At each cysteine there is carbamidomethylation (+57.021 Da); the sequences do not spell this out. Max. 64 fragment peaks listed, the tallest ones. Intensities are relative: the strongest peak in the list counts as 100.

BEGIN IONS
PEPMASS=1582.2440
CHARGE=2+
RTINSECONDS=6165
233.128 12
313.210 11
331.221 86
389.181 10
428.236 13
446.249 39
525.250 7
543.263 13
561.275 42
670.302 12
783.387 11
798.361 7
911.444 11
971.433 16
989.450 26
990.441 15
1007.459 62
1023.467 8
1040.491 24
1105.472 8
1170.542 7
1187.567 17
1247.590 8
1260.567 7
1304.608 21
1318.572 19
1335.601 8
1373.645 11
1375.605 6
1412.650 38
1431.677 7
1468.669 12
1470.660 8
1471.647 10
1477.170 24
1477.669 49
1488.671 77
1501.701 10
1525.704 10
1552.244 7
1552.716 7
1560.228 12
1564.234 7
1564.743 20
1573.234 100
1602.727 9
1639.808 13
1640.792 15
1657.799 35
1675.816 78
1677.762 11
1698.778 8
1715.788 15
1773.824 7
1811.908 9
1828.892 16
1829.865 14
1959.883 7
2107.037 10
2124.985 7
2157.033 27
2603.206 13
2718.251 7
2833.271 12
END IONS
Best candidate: LPESENLQEFWDNLIGGVDMVTDDDRR [99%]
Modified residues: none; Formula: C135H207N37O49S; Monoisotopic mass: 3162.4564 Da; Error: +5.4 ppm; Intensity explained: 84%; Order not fixed by the main ion series: S4-E5, G16-D19, M20-D23
Annotation:
  331.221 y2
  446.249 y3
  561.275 y4
  1007.459 y8
  1335.601 y12
  1675.816 y15
  1247.590 y21(2+)
  1304.608 y22(2+)
  1412.650 y24(2+)
  1477.170 y25(2+)
  1525.704 y26(2+)
  670.302 b6
  783.387 b7
  911.444 b8
  1040.491 b9
  1187.567 b10
  1373.645 b11
  1488.671 b12
  1602.727 b13
  1715.788 b14
  1828.892 b15
  2157.033 b19
  2603.206 b23
  2718.251 b24
  2833.271 b25
  313.210 y2-H2O
  428.236 y3-H2O
  543.263 y4-H2O
  989.450 y8-H2O
  990.441 y8-NH3
  1105.472 y9-NH3
  1260.567 y11-H2O
  1318.572 y12-NH3
  1431.677 y13-NH3
  1657.799 y15-H2O
  1773.824 y16-NH3
  1959.883 y17-NH3
  1468.669 y25-NH3(2+)
  1023.467 b9-NH3
  1170.542 b10-NH3
  1470.660 b12-H2O
  1471.647 b12-NH3
  1698.778 b14-NH3
  1573.234 precursor-H2O(2+)
  1477.669 y25(2+) isotope

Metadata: Species sampled: Homo sapiens. The study examines how H3.3K27M oncohistones drive CREB5/ID1 expression to sustain stem-like states in diffuse intrinsic pontine glioma cells, and how CREB5 cooperates with BRG1. Flag-tag immunoprecipitation coupled with mass spectrometry was used to identify interaction partners of a Flag-tagged bait, compared with an empty-vector control. Proteins were digested with trypsin. Spectra from Q Exactive HF, fragmentation method HCD.